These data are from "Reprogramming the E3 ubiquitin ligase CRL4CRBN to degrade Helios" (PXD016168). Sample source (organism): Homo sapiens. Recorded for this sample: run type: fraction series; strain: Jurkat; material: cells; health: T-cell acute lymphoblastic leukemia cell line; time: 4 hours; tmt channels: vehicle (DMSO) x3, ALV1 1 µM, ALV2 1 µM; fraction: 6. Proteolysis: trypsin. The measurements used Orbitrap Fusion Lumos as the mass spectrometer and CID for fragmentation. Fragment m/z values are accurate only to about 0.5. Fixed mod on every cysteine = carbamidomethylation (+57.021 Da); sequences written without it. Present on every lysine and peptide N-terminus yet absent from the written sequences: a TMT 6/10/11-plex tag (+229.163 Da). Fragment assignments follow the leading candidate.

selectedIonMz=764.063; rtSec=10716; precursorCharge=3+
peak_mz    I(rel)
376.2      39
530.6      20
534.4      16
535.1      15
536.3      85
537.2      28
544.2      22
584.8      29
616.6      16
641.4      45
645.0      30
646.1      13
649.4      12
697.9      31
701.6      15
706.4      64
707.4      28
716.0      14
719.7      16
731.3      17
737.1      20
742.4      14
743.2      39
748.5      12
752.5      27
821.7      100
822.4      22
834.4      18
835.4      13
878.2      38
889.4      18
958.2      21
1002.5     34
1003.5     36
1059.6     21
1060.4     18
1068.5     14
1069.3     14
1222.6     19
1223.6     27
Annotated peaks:
- y1, 376.2
- b8++, 530.6
- y2, 536.3
- y2 13C, 537.2
- b3, 544.2
- y8++, 616.6
- b4, 641.4
- y9++, 645.0
- y3, 649.4
- y10++, 701.6
- y4, 706.4
- y4 13C, 707.4
- b5, 742.4
- b13++, 821.7
- y5, 834.4
- b14++, 878.2
- b6, 889.4
- b15++, 958.2
- b7 or y15++, 1002.5
- b8, 1059.6
- y7, 1068.5
- b9, 1222.6
Suggested sequence: GWAPTFLGYSM[Oxidation]QGLCK (prob. 0.99)
Mods: oxidation on M11; Elemental formula: C99[13C]8H162N22[15N]2O27S2; Theoretical neutral mass: 2289.1692 Da; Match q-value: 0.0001; Source protein: Solute carrier family 25 member 3 (SLC25A3, Q00325); Species: Homo sapiens; Measured neutral mass: 2289.167 Da